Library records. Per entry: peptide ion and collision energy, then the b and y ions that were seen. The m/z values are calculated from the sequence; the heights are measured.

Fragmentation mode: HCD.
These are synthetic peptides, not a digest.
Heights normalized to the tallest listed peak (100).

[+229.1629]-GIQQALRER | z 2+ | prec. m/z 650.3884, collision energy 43
175.119	100	y1
287.192	30	b1
304.162	13	y2
400.276	28	b2
460.263	3	y3
498.811	20	b7(2+)
528.334	30	b3
563.333	12	b8(2+)
573.347	8	y4
644.384	3	y5
656.393	28	b4
727.430	31	b5
772.442	3	y6
840.514	20	b6
996.615	4	b7

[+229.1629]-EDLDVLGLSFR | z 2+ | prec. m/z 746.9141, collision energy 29
175.119	18	y1
409.219	3	y3
587.324	92	b3
906.504	100	y8
1084.609	10	b8
1318.709	12	b10

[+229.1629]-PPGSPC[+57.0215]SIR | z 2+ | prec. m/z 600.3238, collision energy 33
175.119	100	y1
288.203	10	y2
327.223	10	b1
375.235	8	y3
481.297	7	b3
568.329	68	b4
632.318	18	y5
719.350	5	y6
776.372	8	y7
825.413	16	b6
873.425	87	y8
912.445	33	b7
1025.529	30	b8

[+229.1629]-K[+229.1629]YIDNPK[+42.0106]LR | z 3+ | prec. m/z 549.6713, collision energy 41
175.119	51	y1
288.203	8	y2
294.218	28	b1(2+)
375.749	33	b2(2+)
432.291	15	b3(2+)
458.309	5	y3
489.805	100	b4(2+)
546.826	64	b5(2+)
555.361	38	y4
587.428	6	b1
595.353	24	b6(2+)
669.404	92	y5
680.405	11	b7(2+)
736.948	9	b8(2+)
750.491	4	b2
784.431	25	y6
897.515	11	y7
978.602	6	b4
1060.579	18	y8
1092.645	8	b5

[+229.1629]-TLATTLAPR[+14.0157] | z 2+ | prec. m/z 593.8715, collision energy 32
189.135	43	y1
286.187	18	y2
331.218	52	b1
357.224	9	y3
444.302	32	b2
470.309	6	y4
515.339	30	b3
571.356	24	y5
616.387	27	b4
672.404	31	y6
717.434	51	b5
743.441	38	y7
830.518	43	b6
856.525	46	y8
901.556	100	b7

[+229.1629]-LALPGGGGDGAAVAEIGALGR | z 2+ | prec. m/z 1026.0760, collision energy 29
175.119	4	y1
232.140	2	y2
343.254	23	b1
345.224	1	y3
414.291	61	b2
473.283	5	y5
527.375	98	b3
586.367	11	y6
624.428	1	b4
681.450	3	b5
715.410	2	y7
738.471	2	b6
762.892	12	y18(2+)
786.447	6	y8
795.493	2	b7
819.434	3	y19(2+)
885.515	3	y9
956.552	4	y10
967.541	18	b9
1084.611	41	y12
1095.600	3	b11
1166.637	4	b12
1199.638	2	y13
1256.659	2	y14
1265.705	4	b13
1313.681	3	y15
1336.742	2	b14
1370.702	4	y16
1427.724	8	y17
1465.785	5	b15
1524.776	100	y18
1578.869	2	b16
1637.861	11	y19
1708.898	12	y20
1877.033	1	b20

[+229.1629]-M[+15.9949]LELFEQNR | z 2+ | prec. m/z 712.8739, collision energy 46
175.119	100	y1
289.162	20	y2
377.206	13	b1
417.220	61	y3
490.290	7	b2
546.263	20	y4
619.332	20	b3
693.331	23	y5
732.416	12	b4
806.416	50	y6
935.458	24	y7
1048.542	30	y8

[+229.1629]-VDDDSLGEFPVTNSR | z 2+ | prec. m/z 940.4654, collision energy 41
175.119	74	y1
262.151	24	y2
329.239	48	b1
376.194	16	y3
444.266	70	b2
477.242	23	y4
559.292	70	b3
576.310	9	y5
673.363	50	y6
674.319	100	b4
761.352	63	b5
820.431	55	y7
874.436	29	b6
931.457	57	b7
949.474	7	y8
1006.495	19	y9
1060.500	86	b8
1119.579	10	y10
1206.611	61	y11
1207.568	38	b9
1304.621	6	b10
1321.638	22	y12
1436.665	15	y13
1551.692	7	y14
1705.812	4	b14

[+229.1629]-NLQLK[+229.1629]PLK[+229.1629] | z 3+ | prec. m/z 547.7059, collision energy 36
293.710	1	y3(2+)
344.213	28	b1
376.276	31	y1
457.297	17	b2
472.339	19	y4(2+)
489.360	7	y2
528.352	76	b5(2+)
576.879	3	b6(2+)
585.356	27	b3
586.413	100	y3
592.910	17	y6(2+)
633.421	9	b7(2+)
649.452	22	y7(2+)
698.440	20	b4
943.670	6	y4
1055.698	5	b5
1056.755	5	y5
1184.813	1	y6

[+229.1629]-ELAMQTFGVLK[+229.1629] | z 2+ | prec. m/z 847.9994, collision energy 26
359.213	70	b1
376.276	100	y1
472.297	65	b2
489.360	73	y2
543.334	79	b3
588.428	14	y3
645.450	63	y4
674.374	60	b4
792.518	50	y5
802.433	62	b5
893.566	63	y6
903.481	44	b6
1021.624	43	y7
1050.549	30	b7
1107.571	18	b8
1152.665	42	y8
1206.639	50	b9
1223.702	39	y9
1319.723	33	b10
1336.786	30	y10

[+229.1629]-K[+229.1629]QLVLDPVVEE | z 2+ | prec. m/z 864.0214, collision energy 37
277.103	1	y2
376.171	1	y3
520.865	11	b5(2+)
572.293	1	y5
578.379	100	b6(2+)
587.428	5	b1
626.905	14	b7(2+)
676.439	9	b8(2+)
715.487	4	b2
725.974	1	b9(2+)
828.571	6	b3
927.639	6	b4
1040.723	3	b5
1155.750	10	b6

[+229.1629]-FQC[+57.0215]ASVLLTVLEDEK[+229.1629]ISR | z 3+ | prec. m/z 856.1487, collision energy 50
175.119	31	y1
262.151	10	y2
366.750	2	y4(2+)
375.235	7	y3
377.239	51	b1
431.271	3	y5(2+)
488.785	1	y6(2+)
505.297	69	b2
665.328	59	b3
732.493	9	y4
736.365	58	b4
823.397	100	b5
861.536	18	y5
922.465	35	b6
976.562	6	y6
1035.549	14	b7
1105.605	4	y7
1148.634	2	b8
1218.689	4	y8
1317.758	2	y9
1418.805	3	y10